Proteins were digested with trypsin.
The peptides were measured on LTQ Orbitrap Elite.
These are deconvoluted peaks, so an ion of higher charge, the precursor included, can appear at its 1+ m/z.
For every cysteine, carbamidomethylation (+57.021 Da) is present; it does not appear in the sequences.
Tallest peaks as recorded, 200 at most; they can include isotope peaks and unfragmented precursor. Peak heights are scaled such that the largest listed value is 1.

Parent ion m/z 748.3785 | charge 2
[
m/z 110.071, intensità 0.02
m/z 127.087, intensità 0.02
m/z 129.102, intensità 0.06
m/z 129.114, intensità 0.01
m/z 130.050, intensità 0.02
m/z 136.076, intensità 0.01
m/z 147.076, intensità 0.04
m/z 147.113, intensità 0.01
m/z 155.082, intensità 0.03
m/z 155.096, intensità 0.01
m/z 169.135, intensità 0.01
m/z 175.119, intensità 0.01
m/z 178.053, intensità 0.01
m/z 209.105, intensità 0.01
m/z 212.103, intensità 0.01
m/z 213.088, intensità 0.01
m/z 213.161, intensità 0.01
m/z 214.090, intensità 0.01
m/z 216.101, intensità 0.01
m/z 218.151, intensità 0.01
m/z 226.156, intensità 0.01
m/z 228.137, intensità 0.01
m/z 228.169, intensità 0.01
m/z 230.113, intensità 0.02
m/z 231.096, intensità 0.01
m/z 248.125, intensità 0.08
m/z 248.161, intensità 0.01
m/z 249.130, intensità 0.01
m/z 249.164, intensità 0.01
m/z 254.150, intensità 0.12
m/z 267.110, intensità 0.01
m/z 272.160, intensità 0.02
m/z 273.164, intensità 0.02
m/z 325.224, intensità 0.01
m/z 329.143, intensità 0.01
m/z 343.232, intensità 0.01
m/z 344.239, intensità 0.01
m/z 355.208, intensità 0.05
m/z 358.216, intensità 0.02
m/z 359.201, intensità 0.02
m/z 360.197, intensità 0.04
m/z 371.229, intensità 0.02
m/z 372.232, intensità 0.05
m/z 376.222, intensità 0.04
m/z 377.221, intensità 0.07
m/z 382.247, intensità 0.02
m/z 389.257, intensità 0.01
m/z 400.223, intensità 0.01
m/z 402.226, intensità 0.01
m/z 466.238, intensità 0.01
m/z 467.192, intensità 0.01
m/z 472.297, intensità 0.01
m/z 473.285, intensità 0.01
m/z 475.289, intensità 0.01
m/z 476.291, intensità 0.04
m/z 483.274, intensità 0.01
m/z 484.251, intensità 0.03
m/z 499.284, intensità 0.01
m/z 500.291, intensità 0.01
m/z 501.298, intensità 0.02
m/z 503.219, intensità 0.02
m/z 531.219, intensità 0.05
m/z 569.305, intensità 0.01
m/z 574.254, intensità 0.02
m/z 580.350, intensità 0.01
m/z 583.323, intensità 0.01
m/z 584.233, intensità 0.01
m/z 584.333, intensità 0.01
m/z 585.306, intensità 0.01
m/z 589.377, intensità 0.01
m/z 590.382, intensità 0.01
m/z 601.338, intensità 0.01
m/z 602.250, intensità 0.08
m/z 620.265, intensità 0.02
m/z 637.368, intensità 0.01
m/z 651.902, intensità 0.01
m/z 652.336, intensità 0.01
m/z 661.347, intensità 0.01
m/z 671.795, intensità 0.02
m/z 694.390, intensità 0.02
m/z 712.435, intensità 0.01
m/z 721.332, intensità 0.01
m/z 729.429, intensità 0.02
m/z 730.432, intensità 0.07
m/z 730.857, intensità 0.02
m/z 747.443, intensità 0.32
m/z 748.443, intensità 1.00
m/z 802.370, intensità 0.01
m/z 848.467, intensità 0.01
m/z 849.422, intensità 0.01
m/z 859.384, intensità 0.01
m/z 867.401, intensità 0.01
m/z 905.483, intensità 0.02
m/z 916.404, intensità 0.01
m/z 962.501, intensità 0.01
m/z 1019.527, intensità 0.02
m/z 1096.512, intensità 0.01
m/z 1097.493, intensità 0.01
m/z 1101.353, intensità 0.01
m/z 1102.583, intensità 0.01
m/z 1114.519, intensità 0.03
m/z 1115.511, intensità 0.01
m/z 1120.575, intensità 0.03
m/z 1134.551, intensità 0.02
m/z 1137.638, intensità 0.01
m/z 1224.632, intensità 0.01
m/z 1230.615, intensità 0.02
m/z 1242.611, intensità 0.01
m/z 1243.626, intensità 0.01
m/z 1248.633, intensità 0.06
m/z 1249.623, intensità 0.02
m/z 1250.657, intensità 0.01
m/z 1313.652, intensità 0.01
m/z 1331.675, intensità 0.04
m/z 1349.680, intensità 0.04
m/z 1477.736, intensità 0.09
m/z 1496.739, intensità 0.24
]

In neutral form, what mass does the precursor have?
It is 1494.742 Da, since (m/z − 1.00728) × 2 gives that value.

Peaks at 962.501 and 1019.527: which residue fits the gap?
The separation is 57.026, consistent with glycine (G) at residue mass 57.021.

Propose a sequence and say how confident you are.
GPVKPTGGPGGGGTQTQ (confident)

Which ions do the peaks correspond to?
[(254.150, "b3"), (248.125, "y2"), (1248.633, "b15"), (1349.680, "b16"), (147.076, "y1"), (1331.675, "b16-H2O"), (155.082, "b2"), (1120.575, "b14"), (1114.519, "y13"), (230.113, "y2-H2O"), (574.254, "y6-NH3"), (694.390, "b8"), (130.050, "y1-NH3"), (382.247, "b4"), (905.483, "b11"), (1019.527, "b13"), (1230.615, "b15-H2O"), (127.087, "a2"), (802.370, "y9"), (1242.611, "y14"), (580.350, "b6"), (637.368, "b7"), (226.156, "a3"), (1096.512, "y13-H2O"), (962.501, "b12"), (212.103, "internal GGP"), (848.467, "b10"), (859.384, "y10"), (1097.493, "y13-NH3"), (916.404, "y11"), (325.224, "internal PVK"), (249.130, "y2 iso1"), (231.096, "y2-NH3")]

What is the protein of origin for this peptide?
Probable ATP-dependent RNA helicase DDX6 (DDX6, P26196), residues 23 to 39.

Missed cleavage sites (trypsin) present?
Count: 0.

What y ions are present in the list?
y1, y2, y9, y10, y11, y13 and y14.

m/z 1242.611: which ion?
The peak at m/z 1242.611 is assigned to y14, which represents the last 14 residues (KPTGGPGGGGTQTQ), charge 1+.